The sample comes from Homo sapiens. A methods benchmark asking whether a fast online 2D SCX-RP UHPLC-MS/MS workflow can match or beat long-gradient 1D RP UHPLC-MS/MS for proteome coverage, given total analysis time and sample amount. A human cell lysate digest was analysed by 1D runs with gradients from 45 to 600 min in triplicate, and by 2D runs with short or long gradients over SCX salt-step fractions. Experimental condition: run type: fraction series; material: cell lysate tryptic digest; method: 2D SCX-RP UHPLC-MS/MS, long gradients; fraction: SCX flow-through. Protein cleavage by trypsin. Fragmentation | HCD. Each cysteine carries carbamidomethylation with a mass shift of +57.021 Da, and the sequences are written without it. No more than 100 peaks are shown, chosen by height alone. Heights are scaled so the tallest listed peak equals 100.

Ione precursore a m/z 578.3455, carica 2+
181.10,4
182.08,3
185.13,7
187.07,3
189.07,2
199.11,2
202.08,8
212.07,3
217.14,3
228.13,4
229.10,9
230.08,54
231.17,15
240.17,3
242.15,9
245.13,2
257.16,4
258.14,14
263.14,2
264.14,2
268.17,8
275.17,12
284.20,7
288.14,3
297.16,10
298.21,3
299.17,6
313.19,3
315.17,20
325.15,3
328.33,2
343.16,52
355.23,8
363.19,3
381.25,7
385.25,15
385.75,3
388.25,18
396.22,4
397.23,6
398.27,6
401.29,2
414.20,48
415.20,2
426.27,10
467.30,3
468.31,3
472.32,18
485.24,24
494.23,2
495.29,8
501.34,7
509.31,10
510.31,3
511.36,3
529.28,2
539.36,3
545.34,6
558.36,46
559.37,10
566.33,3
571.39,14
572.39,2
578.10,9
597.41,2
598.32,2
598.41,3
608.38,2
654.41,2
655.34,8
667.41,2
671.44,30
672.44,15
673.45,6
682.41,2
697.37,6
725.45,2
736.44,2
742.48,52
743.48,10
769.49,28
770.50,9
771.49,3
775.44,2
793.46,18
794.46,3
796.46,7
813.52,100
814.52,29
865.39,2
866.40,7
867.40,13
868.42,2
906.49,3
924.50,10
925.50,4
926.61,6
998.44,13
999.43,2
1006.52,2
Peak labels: 275.17 (y2) | 388.25 (y3) | 501.34 (y4) | 558.36 (y5) | 671.44 (y6) | 742.48 (y7) | 813.52 (y8) | 926.61 (y9) | 230.08 (b2) | 343.16 (b3) | 414.20 (b4) | 485.24 (b5) | 598.32 (b6) | 655.34 (b7) | 257.16 (y2-H2O) | 258.14 (y2-NH3) | 654.41 (y6-NH3) | 212.07 (b2-H2O) | 325.15 (b3-H2O) | 202.08 (a2) | 315.17 (a3) | 185.13 (int AI) | 242.15 (int LQ) | 284.20 (int LGL) | 313.19 (int AALG) | 355.23 (int LLQ) | 415.20 (b4 iso1) | 559.37 (y5 iso1) | 743.48 (y7 iso1) | 814.52 (y8 iso1)
Proposed sequence: [+43.0058]-DAIAALGLLQK [0.99]
Modifications: carbamylation on the N-terminus
Elemental formula: C51H90N14O16
Monoisotopic mass: 1154.6659 Da
Precursor mass error: +9.1 ppm
From protein: CCR4-NOT transcription complex subunit 1 (CNOT1, A5YKK6)
Protein positions: 1654-1664
Organism: Homo sapiens
Precursor neutral mass: 1154.676 Da
Stretches of unproven order: D1-A2, Q10-K11